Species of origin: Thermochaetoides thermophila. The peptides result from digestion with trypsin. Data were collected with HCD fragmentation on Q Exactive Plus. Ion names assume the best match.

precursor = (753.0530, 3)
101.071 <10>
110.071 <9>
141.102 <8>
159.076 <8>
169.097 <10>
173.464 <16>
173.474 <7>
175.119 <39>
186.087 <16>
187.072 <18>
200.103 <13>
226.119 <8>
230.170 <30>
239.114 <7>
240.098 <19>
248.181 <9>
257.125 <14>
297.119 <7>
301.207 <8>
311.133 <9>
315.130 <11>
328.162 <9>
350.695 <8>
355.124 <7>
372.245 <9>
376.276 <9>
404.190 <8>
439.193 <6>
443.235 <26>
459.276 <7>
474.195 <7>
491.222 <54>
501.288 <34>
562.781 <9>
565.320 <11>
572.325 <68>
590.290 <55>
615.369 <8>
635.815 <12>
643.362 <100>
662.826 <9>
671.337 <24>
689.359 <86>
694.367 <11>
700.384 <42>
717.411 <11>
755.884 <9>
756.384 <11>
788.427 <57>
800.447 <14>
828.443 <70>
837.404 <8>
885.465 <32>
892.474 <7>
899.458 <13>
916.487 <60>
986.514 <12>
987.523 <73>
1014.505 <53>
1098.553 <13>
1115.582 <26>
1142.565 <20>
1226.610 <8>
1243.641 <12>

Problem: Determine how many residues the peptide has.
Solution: Its length is 20 residues.

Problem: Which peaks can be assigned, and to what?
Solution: y1 +R 175.12; y3 +ND 404.19; y4 +S 491.22; y5 +V 590.29; y6 +V 689.36; y7 +V 788.43; y8 +Q 916.49; y9 +A 987.52; y10 +Q 1115.58; y11 +Q 1243.64; b1 +(+229.16)-A 301.21; b2 +A 372.25; b3 +E 501.29; b4 +A 572.33; b5 +A 643.36; b6 +G 700.38; b7 +Q 828.44; b8 +G 885.47; b9 +E 1014.51; b10 +Q 1142.57; y4-NH3 474.20; y8-NH3 899.46; y10-NH3 1098.55; y11-NH3 1226.61; a5 615.37; a7 800.45; a9 986.51; internal GE-CO 159.08; internal GQ 186.09; internal GE 187.07; internal QA 200.10; internal QQ 257.13; internal QGE-H2O 297.12; internal QGE 315.13; internal QQA 328.16; imm(Q) 101.07; cleaved tag 230.17

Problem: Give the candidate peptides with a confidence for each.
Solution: (+229.16)-AAEAAGQGEQQAQVVVSNDR
Conf.: high, 99%
Other candidates: -

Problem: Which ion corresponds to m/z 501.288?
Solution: Ion b3 is the peak at m/z 501.288: the first 3 residues (AAE), charge 1+.

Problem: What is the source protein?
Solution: Putative chromatin structure-remodeling complex protein (CTHT_0044130, G0S909, Chaetomium thermophilum), residues 943 to 962.

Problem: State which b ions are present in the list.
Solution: b1, b2, b3, b4, b5, b6, b7, b8, b9 and b10.

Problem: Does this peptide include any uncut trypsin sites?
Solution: Missed cleavages: none.